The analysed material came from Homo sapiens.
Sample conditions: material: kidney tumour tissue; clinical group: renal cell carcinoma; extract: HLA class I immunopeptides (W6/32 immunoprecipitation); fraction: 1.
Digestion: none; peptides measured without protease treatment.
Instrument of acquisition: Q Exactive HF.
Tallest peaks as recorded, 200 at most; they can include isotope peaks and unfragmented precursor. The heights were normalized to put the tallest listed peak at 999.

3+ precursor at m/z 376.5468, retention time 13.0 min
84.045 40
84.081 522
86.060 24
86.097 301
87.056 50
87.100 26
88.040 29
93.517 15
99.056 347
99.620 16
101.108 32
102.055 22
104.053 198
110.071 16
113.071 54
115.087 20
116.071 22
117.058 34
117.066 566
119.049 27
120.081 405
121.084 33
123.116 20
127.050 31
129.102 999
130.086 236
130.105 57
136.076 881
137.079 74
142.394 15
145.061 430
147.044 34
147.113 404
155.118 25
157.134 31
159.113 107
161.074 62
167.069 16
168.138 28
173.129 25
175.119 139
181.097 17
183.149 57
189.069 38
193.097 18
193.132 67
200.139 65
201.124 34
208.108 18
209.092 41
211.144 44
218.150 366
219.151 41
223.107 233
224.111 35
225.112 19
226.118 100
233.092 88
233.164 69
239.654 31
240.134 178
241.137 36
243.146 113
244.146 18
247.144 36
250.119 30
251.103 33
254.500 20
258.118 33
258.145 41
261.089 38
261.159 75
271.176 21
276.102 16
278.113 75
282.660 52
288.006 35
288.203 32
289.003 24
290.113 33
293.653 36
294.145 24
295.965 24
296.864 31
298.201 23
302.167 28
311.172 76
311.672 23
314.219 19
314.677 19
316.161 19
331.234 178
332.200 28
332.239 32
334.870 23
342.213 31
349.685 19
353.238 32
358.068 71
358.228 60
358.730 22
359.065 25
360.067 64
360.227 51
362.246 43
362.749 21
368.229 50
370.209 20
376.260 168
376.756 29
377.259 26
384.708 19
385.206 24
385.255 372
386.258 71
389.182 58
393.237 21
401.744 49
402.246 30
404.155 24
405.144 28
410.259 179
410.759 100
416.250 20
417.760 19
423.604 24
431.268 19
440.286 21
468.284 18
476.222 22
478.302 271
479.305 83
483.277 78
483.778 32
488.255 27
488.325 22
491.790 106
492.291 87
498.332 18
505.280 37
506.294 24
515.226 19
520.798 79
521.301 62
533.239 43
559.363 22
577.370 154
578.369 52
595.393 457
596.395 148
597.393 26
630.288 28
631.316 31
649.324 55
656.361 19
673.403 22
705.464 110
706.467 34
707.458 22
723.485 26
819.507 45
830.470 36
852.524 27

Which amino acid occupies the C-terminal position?
It is arginine (R).

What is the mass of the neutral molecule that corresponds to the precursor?
M = (m/z − 1.00728) × 3 = 1126.619 Da.

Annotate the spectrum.
| m/z | ion |
|---|---|
| 175.119 | y1 |
| 288.203 | y2 |
| 385.255 | y3 |
| 193.132 | y3++ |
| 595.393 | y5 |
| 298.201 | y5++ |
| 723.485 | y6 |
| 362.246 | y6++ |
| 852.524 | y7 |
| 520.798 | y9++ |
| 145.061 | b2 |
| 276.102 | b3 |
| 405.144 | b4 |
| 533.239 | b5 |
| 630.288 | b6 |
| 271.176 | y2-NH3 |
| 368.229 | y3-NH3 |
| 417.760 | y7-H2O++ |
| 127.050 | b2-H2O |
| 515.226 | b5-H2O |
| 258.118 | b5-H2O++ |
| 117.066 | a2 |
| 389.182 | internal-MEK |
| 468.284 | internal-EKPL |
| 84.045 | immonium E-H2O |
| 84.081 | immonium K-NH3 |
| 86.097 | immonium L/I |
| 101.108 | immonium K |
| 102.055 | immonium E |
| 104.053 | immonium M |
| 87.100 | immonium L/I isotope |
| 362.749 | y6++ isotope |
| 386.258 | y3 isotope |
| 521.301 | y9++ isotope |
| 596.395 | y5 isotope |
| 597.393 | y5 2nd isotope |

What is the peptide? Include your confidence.
SGMEKPLPLR [0.99]

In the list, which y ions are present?
y1, y2, y3, y5, y6, y7 and y9.

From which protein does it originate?
Stimulator of interferon genes protein (STING1, Q86WV6), residues 366 to 375.

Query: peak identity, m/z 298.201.
m/z 298.201 is y5++: the last 5 residues (PLPLR), charge 2+.

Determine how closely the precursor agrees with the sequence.
The theoretical m/z is 376.5462, which gives an error of +1.5 ppm.